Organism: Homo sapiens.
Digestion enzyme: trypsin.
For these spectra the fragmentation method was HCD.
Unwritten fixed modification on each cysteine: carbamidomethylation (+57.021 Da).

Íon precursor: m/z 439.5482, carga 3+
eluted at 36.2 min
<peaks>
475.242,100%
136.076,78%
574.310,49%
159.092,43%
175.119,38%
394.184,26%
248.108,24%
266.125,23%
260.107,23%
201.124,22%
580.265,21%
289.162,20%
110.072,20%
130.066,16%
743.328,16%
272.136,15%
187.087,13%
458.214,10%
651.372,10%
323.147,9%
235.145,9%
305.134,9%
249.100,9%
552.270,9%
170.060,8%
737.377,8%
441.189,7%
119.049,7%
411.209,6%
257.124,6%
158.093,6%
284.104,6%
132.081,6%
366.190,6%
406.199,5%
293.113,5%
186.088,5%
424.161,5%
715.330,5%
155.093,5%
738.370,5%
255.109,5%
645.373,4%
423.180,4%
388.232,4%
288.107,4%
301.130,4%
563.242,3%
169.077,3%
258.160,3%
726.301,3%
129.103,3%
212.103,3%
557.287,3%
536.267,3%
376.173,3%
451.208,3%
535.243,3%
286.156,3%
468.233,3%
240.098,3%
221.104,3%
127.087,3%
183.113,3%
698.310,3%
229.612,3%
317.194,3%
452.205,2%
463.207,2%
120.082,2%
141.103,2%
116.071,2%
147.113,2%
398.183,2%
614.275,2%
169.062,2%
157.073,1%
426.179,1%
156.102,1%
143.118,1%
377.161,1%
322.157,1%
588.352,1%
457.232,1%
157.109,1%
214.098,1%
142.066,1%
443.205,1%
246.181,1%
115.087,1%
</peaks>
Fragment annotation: 175.12 is y1 | 289.16 is y2 | 475.24 is y3 | 574.31 is y4 | 737.38 is y5 | 266.13 is b2 | 323.15 is b3 | 394.18 is b4 | 580.27 is b5 | 743.33 is b6 | 157.11 is y1-H2O | 158.09 is y1-NH3 | 272.14 is y2-NH3 | 457.23 is y3-H2O | 458.21 is y3-NH3 | 229.61 is y3-NH3²⁺ | 557.29 is y4-NH3 | 249.10 is b2-NH3 | 305.13 is b3-H2O | 376.17 is b4-H2O | 377.16 is b4-NH3 | 563.24 is b5-NH3 | 726.30 is b6-NH3 | 366.19 is a4 | 552.27 is a5 | 715.33 is a6 | 186.09 is int(QG) | 257.12 is int(QGA) | 258.16 is int(VW-CO) | 286.16 is int(VW) | 301.13 is int(WN) | 443.21 is int(QGAW) | 110.07 is immonium H | 136.08 is immonium Y | 159.09 is immonium W
Leading candidate: HQGAWYVWNR (99%)
PTMs: none
Error: +1.3 ppm
Share of listed intensity explained: 67%
Backbone bonds with an ion: 8 of 9
Measured neutral mass: 1315.623 Da
Order taken from the database: H1-Q2